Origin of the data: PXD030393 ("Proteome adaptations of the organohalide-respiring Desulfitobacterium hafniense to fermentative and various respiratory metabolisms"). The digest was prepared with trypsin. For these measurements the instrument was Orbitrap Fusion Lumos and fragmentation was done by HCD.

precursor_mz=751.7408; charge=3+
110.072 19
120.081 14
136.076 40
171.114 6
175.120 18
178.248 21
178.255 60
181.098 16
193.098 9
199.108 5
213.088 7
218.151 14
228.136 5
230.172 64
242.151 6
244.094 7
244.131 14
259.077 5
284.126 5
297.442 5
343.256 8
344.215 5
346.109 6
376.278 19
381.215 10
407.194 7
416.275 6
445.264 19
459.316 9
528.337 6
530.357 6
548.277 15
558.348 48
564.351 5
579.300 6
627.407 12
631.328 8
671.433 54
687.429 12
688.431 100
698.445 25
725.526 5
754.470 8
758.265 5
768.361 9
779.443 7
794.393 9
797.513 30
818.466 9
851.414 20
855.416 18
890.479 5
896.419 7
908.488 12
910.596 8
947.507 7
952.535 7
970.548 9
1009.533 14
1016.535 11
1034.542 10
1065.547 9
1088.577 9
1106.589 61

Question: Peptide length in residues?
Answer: Peptide length = 17 residues.

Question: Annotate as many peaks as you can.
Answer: imm Y 136.076, y1 175.120, whole tag 230.172, b1 344.215, b2 445.264, a3 530.357, b3 558.348, y4 564.351, b4 671.433, b5-CH4SO 754.470, y6 779.443, b5 818.466, y7-H2O 890.479, y7 908.488, b6 947.507, b7-CH4SO 970.548, y8 1009.533, b7-H2O 1016.535, b7 1034.542, y9-H2O 1088.577, y9 1106.589

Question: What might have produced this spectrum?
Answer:
  [+229.1629]-NTLLM[+15.9949]ESLPTENTYIIR (prob. 0.99)

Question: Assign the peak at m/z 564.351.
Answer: Ion: y4. m/z: 564.351. Corresponds to the last 4 residues (YIIR), charge 1+.